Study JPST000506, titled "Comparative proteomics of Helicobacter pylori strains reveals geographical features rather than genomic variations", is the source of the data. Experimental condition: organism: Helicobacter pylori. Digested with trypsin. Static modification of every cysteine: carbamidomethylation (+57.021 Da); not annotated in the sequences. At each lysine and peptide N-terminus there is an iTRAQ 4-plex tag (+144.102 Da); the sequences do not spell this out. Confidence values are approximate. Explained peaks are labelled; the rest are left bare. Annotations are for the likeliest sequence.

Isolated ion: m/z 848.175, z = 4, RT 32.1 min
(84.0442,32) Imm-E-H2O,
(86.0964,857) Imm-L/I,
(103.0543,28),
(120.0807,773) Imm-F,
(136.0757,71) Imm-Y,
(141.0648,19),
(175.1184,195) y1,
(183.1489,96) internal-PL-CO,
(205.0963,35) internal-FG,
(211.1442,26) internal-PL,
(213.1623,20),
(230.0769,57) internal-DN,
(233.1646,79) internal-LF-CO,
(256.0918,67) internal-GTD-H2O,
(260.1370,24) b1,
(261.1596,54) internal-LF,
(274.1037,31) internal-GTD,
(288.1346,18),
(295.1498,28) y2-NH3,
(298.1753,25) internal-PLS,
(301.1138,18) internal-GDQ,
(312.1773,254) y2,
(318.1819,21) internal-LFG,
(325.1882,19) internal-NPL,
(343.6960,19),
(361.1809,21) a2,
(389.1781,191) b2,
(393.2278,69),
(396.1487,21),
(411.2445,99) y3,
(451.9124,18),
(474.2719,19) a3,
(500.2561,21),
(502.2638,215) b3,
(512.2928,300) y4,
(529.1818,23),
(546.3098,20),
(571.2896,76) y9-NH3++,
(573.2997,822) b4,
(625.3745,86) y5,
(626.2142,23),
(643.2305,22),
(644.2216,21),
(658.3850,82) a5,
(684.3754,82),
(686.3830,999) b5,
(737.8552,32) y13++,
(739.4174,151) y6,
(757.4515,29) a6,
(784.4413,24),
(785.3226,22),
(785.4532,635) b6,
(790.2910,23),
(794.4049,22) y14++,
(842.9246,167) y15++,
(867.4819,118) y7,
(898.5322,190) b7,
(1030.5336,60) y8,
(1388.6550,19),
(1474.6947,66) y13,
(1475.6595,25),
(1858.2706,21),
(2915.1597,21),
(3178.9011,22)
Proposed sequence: DEIALVLFGTDGTDNPLSGGDQYQNITVHR, secure
Modified residues: only the fixed ones
Chemical formula: C144[13C]3H229N40[15N]O51
Intensity explained: 92%
Neutral mass: 3388.671 Da
Stretches of unproven order: F8-N15, S18-Q22